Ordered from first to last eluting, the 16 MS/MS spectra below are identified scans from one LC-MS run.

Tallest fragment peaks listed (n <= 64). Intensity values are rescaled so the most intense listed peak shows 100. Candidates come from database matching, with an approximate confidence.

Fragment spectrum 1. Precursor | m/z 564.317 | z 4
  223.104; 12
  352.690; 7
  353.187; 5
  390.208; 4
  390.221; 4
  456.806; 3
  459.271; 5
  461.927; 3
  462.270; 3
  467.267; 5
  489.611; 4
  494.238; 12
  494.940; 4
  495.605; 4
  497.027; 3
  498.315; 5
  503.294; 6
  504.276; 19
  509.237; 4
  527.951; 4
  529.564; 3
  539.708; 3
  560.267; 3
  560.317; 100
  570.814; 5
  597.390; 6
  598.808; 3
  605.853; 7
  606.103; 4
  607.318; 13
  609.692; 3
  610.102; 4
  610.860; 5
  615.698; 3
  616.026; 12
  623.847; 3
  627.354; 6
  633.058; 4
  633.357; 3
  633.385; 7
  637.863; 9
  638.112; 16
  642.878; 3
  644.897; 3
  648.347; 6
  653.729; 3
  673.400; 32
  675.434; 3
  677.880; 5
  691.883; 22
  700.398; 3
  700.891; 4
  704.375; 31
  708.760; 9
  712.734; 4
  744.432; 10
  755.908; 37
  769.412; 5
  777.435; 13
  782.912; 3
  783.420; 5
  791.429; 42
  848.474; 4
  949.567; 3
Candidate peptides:
1. SKVQQRRQELEQALGIRNT | high, 90%
Precursor neutral mass: 2253.239 Da
Labelled peaks: 390.208 is y3, 503.294 is y4, 504.276 is b12+++, 527.951 is b13+++, 560.317 is y5, 570.814 is b9++, 627.354 is b10++, 673.400 is y6, 691.883 is b11++, 744.432 is y7, 755.908 is b12++, 782.912 is b13-NH3++, 783.420 is b13-NH3++ isotope, 791.429 is b13++

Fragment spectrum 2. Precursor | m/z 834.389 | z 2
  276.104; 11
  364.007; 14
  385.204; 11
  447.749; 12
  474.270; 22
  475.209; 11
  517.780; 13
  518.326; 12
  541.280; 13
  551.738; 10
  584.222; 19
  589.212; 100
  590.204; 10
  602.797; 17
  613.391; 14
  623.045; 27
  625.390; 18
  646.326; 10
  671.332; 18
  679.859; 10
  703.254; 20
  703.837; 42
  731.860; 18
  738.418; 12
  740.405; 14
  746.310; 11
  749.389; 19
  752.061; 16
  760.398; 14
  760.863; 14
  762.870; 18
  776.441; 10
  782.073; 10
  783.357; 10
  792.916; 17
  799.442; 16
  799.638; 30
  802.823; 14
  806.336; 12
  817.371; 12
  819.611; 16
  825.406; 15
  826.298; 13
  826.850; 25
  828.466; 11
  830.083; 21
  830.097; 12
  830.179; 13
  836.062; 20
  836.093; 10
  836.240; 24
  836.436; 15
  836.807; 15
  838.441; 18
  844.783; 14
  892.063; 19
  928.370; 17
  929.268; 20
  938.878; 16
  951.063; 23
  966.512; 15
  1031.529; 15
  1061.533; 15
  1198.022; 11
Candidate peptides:
1. HVKIFDPQNPDDNE | very high, 99%
Precursor neutral mass: 1666.763 Da
Labelled peaks: 589.212 is y5, 625.390 is b5, 646.326 is b11++, 703.254 is y6, 703.837 is b12++, 740.405 is b6, 760.863 is b13++, 928.370 is y8

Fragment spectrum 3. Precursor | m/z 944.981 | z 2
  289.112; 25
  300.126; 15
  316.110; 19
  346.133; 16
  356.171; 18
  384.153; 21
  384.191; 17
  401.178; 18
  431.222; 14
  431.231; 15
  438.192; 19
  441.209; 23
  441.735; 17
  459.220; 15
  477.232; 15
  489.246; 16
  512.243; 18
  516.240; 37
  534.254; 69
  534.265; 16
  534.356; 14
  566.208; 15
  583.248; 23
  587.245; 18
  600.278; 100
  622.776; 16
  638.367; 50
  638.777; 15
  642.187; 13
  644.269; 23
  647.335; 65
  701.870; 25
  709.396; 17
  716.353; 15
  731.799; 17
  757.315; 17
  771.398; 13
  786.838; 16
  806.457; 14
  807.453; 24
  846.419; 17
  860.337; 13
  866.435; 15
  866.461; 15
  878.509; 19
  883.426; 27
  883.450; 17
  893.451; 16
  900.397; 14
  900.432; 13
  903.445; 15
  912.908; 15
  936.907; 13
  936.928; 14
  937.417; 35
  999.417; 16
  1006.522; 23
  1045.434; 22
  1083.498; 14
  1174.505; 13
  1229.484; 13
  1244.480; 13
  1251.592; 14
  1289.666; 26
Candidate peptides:
1. SAQGGAQPSVEAPAPPRPTA | high, 90%
Precursor neutral mass: 1887.947 Da
Labelled peaks: 384.153 is b5-NH3, 401.178 is b5, 583.248 is b7-NH3, 600.278 is b7, 638.367 is y6, 709.396 is y7, 806.457 is y8, 883.426 is b10, 1006.522 is y10, 1083.498 is b12, 1251.592 is b14, 1289.666 is y13

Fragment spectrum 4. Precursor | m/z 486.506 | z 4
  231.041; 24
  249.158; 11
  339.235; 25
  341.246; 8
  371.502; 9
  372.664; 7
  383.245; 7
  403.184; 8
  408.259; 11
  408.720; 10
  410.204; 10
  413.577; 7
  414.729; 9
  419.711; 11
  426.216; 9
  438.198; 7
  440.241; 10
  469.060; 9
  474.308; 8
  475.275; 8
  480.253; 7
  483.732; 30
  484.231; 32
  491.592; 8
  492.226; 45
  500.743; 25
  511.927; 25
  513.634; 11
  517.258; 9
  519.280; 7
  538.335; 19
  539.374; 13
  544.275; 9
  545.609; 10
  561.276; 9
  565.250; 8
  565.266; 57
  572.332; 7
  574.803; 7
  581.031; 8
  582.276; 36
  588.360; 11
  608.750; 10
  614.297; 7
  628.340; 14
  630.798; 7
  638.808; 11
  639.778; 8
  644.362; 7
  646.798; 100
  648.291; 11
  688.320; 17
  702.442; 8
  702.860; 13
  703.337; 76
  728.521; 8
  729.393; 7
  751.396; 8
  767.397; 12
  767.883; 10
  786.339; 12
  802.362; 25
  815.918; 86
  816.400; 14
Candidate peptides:
1. (ac)-AAKPKLYYFNGRGRME | very high, 99%
Precursor neutral mass: 1941.995 Da
Labelled peaks: 410.204 is y7++, 483.732 is y8++, 484.231 is y8++ isotope, 492.226 is y4, 511.927 is y12+++, 538.335 is b5, 544.275 is y13+++, 565.266 is y9++, 646.798 is y10++, 688.320 is y6-NH3, 703.337 is y11++, 767.397 is y12++, 802.362 is y7-NH3, 815.918 is y13++

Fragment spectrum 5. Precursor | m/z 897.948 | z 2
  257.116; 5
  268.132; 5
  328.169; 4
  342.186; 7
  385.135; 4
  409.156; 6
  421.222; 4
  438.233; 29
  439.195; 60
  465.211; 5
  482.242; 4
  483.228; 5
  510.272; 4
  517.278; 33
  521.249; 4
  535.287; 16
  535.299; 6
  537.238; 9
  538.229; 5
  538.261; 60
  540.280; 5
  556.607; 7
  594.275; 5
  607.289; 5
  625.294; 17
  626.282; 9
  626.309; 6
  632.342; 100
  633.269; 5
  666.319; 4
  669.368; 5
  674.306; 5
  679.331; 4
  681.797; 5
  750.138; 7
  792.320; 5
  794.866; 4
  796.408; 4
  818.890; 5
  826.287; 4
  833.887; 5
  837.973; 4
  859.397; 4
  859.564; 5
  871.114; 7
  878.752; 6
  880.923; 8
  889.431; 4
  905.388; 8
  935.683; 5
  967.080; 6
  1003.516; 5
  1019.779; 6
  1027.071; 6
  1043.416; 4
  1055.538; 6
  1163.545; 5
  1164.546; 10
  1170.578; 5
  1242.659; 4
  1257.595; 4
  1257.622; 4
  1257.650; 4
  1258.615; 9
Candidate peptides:
1. (pyro)-QAAGQVSGPGQQAPPPPQP | high, 90%
Precursor neutral mass: 1793.881 Da
Labelled peaks: 438.233 is y4, 439.195 is b5, 517.278 is internal-PPPPQ, 535.287 is y5, 538.261 is b6, 607.289 is b7-H2O, 625.294 is b7, 632.342 is y6, 889.431 is prec-NH3++, 1163.545 is b13, 1257.622 is y13

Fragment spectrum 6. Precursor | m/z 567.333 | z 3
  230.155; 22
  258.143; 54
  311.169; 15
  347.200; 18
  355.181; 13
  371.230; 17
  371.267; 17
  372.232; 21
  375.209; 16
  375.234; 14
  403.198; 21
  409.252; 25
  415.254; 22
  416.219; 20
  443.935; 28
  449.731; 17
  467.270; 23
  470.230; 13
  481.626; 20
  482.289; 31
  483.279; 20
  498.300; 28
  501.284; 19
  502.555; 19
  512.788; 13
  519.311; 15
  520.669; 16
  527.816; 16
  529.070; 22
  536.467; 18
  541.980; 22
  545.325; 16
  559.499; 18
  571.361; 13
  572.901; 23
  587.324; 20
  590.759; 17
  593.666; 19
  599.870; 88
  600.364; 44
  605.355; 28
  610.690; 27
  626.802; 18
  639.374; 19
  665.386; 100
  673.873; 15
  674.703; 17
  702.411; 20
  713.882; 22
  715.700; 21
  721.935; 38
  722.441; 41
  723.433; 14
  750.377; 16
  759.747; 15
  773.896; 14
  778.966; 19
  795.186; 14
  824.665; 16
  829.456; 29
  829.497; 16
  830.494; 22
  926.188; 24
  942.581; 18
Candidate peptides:
1. SGILMGAKLPKQTSLR | high, 90%
Precursor neutral mass: 1698.977 Da
Labelled peaks: 230.155 is a3, 258.143 is b3, 371.230 is b4, 375.234 is y3, 415.254 is y7++, 481.626 is y13+++, 571.361 is y10++, 587.324 is y5-NH3, 599.870 is y11++, 665.386 is y12++, 721.935 is y13++, 722.441 is y13++ isotope, 829.497 is y7, 942.581 is y8

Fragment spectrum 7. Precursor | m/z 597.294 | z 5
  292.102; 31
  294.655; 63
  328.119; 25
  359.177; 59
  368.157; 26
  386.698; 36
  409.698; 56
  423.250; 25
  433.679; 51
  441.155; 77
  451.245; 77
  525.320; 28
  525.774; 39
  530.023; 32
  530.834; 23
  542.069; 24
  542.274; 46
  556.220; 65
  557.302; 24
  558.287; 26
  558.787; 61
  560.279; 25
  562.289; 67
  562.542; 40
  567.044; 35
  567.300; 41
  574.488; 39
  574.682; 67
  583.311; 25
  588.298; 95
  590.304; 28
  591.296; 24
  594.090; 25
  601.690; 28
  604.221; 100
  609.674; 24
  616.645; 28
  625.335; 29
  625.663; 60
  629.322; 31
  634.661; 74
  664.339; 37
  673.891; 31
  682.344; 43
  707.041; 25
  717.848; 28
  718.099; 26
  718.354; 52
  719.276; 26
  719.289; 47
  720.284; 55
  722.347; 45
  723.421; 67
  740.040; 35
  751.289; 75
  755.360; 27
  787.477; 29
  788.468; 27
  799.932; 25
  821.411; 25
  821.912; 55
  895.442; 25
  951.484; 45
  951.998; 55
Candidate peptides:
1. RFFHETETPRPKDFLSKFYMGHDP | high, 90%
Precursor neutral mass: 2981.434 Da
Labelled peaks: 294.655 is b4++, 359.177 is b5++, 368.157 is y3, 409.698 is b6++, 423.250 is a3, 433.679 is y7++, 441.155 is internal-MGHD, 451.245 is b3, 556.220 is y5, 588.298 is b4, 634.661 is b15+++, 719.276 is y6, 722.347 is y18+++, 821.411 is b13++, 951.484 is b15++

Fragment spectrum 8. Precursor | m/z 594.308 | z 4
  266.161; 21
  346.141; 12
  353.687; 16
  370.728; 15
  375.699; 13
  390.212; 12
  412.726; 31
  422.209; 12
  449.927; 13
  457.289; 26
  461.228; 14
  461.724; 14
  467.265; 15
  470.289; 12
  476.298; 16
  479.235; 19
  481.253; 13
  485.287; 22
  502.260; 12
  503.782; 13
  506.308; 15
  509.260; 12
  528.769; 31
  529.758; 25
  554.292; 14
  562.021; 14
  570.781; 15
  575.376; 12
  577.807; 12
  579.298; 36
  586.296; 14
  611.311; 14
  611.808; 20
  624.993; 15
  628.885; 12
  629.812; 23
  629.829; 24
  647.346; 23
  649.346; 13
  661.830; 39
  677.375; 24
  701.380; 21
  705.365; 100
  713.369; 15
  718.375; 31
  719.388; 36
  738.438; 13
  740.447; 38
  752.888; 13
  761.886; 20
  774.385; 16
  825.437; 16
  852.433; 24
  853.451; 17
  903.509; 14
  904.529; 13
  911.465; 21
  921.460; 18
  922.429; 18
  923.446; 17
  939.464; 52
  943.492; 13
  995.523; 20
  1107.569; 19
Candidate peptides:
1. GYLRSQFSLTNGM(ox)YPHKLVF | high, 90%
Precursor neutral mass: 2373.203 Da
Labelled peaks: 370.728 is y6++, 461.228 is b8-H2O++, 461.724 is b8-NH3++, 476.298 is internal-PHKL, 485.287 is internal-LRSQ, 554.292 is y9++, 611.311 is y10++, 611.808 is y10++ isotope, 629.829 is y11-CH4SO++, 661.830 is y11++, 677.375 is a6, 705.365 is b6, 718.375 is y12++, 740.447 is y6, 752.888 is y13-H2O++, 761.886 is y13++, 852.433 is b7, 903.509 is y7, 921.460 is b8-H2O, 922.429 is b8-NH3, 939.464 is b8, 1107.569 is y9

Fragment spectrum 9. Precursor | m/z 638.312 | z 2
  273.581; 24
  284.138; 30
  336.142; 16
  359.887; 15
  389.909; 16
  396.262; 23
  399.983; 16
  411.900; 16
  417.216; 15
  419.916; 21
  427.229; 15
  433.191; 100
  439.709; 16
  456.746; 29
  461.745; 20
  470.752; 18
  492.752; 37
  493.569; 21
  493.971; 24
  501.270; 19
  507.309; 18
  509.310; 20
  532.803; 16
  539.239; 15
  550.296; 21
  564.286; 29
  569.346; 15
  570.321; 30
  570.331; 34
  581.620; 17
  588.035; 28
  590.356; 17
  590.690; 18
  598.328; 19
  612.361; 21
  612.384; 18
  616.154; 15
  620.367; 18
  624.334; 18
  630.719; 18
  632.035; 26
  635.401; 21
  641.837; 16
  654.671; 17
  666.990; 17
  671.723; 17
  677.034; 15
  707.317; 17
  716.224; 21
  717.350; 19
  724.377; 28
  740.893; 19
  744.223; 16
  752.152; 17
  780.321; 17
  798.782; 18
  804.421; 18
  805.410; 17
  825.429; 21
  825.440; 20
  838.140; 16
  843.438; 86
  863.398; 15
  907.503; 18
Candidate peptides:
1. PKSTGVWSPWM | high, 90%
Precursor neutral mass: 1274.609 Da
Labelled peaks: 336.142 is y2, 433.191 is y3, 461.745 is b9-H2O++, 470.752 is b9++, 570.321 is b6, 825.429 is b8-H2O, 843.438 is b8

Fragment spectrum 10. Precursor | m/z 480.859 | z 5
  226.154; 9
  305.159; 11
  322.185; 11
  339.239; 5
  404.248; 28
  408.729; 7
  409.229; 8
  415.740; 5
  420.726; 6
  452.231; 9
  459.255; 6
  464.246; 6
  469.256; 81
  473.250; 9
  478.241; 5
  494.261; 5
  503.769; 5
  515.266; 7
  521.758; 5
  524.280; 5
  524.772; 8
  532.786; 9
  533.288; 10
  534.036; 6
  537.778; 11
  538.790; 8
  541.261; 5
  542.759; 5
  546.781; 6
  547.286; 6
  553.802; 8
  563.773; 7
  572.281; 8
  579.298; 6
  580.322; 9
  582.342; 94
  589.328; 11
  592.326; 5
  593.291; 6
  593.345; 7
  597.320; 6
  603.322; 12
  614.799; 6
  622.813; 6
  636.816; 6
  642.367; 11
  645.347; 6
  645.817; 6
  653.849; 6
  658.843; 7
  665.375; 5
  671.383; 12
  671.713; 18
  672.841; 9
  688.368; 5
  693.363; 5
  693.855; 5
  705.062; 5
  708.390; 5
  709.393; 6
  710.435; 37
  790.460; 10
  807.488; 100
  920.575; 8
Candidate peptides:
1. (ac)-MNTSFTRKSHTFLPKLFFR | very high, 99%
Precursor neutral mass: 2399.259 Da
Labelled peaks: 226.154 is internal-PK, 305.159 is y2-NH3, 322.185 is y2, 339.239 is internal-LPK, 404.248 is y6++, 452.231 is y3-NH3, 469.256 is y3, 582.342 is y4, 593.345 is y14+++, 642.367 is y15+++, 671.383 is y16+++, 671.713 is y16+++ isotope, 705.062 is y17+++, 710.435 is y5, 790.460 is y6-NH3, 807.488 is y6, 920.575 is y7

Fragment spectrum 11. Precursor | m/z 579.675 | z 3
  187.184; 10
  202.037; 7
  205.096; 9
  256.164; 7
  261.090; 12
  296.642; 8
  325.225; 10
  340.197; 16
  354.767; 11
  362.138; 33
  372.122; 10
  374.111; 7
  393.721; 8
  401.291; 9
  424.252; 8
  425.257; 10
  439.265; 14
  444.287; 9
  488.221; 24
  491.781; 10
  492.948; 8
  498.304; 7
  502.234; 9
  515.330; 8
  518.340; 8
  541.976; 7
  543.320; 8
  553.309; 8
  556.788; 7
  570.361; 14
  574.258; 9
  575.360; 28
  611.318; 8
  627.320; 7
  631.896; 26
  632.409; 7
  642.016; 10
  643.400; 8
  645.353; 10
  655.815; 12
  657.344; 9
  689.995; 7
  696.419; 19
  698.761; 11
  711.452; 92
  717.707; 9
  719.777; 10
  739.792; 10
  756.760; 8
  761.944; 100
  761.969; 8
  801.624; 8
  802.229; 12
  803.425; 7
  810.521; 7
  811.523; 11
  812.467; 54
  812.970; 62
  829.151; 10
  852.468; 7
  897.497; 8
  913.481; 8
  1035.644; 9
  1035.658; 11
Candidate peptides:
1. LTMEINPKVPVNLLR | very high, 99%
Precursor neutral mass: 1736.003 Da
Labelled peaks: 261.090 is internal-ME, 325.225 is internal-PKV, 340.197 is internal-NPK, 362.138 is internal-TME, 401.291 is y3, 439.265 is internal-NPKV, 488.221 is internal-MEIN, 498.304 is y4-NH3, 515.330 is y4, 518.340 is y9++, 553.309 is b10-H2O++, 575.360 is y10++, 631.896 is y11++, 696.419 is y12++, 711.452 is y6, 761.944 is y13++, 810.521 is y7, 812.467 is y14++, 812.970 is y14++ isotope, 1035.658 is y9

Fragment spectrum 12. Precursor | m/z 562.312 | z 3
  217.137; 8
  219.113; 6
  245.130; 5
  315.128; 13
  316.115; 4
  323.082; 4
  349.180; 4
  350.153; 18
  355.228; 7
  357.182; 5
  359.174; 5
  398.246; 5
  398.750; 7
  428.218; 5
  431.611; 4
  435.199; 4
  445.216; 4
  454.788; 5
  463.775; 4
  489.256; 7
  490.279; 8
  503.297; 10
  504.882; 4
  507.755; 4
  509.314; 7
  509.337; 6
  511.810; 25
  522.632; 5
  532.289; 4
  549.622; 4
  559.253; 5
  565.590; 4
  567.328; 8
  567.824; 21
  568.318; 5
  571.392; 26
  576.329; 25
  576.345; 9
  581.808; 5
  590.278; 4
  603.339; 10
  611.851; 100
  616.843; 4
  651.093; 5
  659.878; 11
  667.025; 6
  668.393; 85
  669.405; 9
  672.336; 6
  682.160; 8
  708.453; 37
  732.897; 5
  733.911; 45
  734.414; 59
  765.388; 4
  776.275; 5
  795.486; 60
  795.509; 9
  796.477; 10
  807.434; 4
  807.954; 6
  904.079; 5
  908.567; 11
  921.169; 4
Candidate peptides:
1. AFMLAENISHGLLLR | very high, 99%
Precursor neutral mass: 1683.914 Da
Labelled peaks: 217.137 is internal-ML-CO, 219.113 is b2, 245.130 is internal-ML, 315.128 is internal-AEN, 350.153 is b3, 398.246 is y7++, 454.788 is y8++, 503.297 is y9-NH3++, 511.810 is y9++, 567.328 is y10-H2O++, 567.824 is y10-NH3++, 571.392 is y5, 576.329 is y10++, 603.339 is y11-NH3++, 611.851 is y11++, 659.878 is y12-NH3++, 668.393 is y12++, 708.453 is y6, 733.911 is y13++, 734.414 is y13++ isotope, 795.486 is y7, 908.567 is y8

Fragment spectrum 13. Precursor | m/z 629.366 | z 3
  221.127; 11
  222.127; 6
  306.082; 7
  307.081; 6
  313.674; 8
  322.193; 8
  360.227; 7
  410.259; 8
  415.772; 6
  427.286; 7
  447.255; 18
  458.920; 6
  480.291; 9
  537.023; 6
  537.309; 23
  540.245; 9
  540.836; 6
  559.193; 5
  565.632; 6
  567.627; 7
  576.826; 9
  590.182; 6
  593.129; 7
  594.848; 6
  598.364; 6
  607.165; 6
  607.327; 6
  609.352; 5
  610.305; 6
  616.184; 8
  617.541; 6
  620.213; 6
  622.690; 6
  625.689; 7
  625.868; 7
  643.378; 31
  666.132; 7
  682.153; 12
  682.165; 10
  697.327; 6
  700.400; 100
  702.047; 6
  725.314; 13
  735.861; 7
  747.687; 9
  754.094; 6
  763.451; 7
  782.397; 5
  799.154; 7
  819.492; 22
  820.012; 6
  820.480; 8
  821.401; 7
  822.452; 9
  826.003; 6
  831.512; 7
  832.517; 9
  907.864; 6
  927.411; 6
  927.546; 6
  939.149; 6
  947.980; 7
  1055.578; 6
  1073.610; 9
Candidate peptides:
1. TFLSRLIQNLGPVKTQA | high, 90%
Precursor neutral mass: 1885.076 Da
Labelled peaks: 221.127 is a2, 322.193 is y6++, 447.255 is y4, 480.291 is b8++, 537.309 is b9++, 643.378 is y6, 700.400 is y7, 819.492 is y15++, 831.512 is b7, 1055.578 is y10, 1073.610 is b9

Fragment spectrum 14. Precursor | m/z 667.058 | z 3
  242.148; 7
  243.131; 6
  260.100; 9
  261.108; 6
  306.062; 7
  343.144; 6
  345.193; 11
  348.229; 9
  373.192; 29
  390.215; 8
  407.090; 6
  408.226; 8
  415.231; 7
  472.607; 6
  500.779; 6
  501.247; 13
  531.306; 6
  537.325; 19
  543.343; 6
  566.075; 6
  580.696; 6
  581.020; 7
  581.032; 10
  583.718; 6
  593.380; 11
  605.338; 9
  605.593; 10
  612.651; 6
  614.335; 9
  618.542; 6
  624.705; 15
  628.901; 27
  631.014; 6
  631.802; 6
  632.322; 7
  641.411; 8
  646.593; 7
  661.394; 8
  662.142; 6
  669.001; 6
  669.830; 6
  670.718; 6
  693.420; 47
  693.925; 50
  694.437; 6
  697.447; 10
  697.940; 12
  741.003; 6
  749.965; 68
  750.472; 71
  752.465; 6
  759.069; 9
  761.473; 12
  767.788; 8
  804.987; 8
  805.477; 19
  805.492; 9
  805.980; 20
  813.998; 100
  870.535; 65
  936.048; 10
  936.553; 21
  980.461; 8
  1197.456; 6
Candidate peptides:
1. GAMLQIEALQEVLKKLKS | high, 90%
Precursor neutral mass: 1998.152 Da
Labelled peaks: 242.148 is internal-LQ, 345.193 is a4, 373.192 is b4, 501.247 is b5, 580.696 is y15+++, 581.032 is y15+++ isotope, 593.380 is y10++, 614.335 is b6, 628.901 is y11++, 661.394 is prec-NH3+++, 693.420 is y12++, 693.925 is y12++ isotope, 749.965 is y13++, 750.472 is y13++ isotope, 804.987 is y14-H2O++, 805.477 is y14-NH3++, 805.492 is y14-H2O++ isotope, 805.980 is y14-NH3++ isotope, 813.998 is y14++, 870.535 is y15++, 936.048 is y16++, 936.553 is y16++ isotope

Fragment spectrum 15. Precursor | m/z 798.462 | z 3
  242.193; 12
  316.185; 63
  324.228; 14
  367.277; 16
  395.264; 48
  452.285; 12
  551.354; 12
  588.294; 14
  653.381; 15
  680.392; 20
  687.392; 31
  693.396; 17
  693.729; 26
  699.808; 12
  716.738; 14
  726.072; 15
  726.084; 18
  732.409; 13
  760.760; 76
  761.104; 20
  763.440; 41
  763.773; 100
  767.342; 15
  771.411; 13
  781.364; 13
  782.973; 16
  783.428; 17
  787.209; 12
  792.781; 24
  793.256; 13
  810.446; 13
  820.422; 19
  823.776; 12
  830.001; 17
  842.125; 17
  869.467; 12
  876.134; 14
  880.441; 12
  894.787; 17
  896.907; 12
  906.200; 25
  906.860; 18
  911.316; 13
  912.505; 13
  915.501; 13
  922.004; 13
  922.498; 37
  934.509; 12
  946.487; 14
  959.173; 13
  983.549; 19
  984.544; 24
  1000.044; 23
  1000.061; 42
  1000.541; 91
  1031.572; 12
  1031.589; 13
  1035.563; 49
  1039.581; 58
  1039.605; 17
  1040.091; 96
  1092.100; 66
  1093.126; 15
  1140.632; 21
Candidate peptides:
1. LPLAGVFSLRAPGRAWAGLGSPLS | high, 90%
Precursor neutral mass: 2392.364 Da
Labelled peaks: 316.185 is y3, 324.228 is b3, 395.264 is b4, 452.285 is b5, 551.354 is b6, 760.760 is y23+++, 792.781 is prec-NH3+++, 922.004 is y18++, 1000.044 is y20++, 1035.563 is y21++, 1039.581 is b21++, 1040.091 is b21++ isotope, 1092.100 is y22++, 1140.632 is y23++

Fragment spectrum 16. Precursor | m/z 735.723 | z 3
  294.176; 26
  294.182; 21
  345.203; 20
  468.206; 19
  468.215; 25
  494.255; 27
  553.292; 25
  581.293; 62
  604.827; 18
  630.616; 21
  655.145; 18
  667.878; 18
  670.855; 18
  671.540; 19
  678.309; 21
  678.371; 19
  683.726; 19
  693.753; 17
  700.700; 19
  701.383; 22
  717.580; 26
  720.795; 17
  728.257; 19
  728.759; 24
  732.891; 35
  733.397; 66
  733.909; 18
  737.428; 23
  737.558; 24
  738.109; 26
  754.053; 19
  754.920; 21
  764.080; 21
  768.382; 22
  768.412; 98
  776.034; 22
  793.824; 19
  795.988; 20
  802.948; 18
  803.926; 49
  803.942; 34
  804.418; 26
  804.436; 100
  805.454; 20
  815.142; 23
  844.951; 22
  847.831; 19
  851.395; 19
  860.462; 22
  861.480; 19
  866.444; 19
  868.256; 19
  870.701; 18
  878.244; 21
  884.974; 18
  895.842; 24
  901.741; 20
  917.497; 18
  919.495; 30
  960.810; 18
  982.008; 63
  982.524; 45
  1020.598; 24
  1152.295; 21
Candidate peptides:
1. ELENLAAMDLELQKIAEKF | high, 90%
Precursor neutral mass: 2204.147 Da
Labelled peaks: 294.182 is y2, 468.206 is b4-H2O, 494.255 is y4, 581.293 is b5-H2O, 732.891 is y12++, 768.412 is y13++, 803.926 is y14++, 860.462 is y15++, 917.497 is y16++, 982.008 is y17++

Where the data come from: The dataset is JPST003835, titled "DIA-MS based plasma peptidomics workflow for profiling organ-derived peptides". organism=Mus musculus. Sample details: material: cerebellum; extract: endogenous peptide extract. The experiment did not involve protease digestion of the sample. The instrument was timsTOF HT.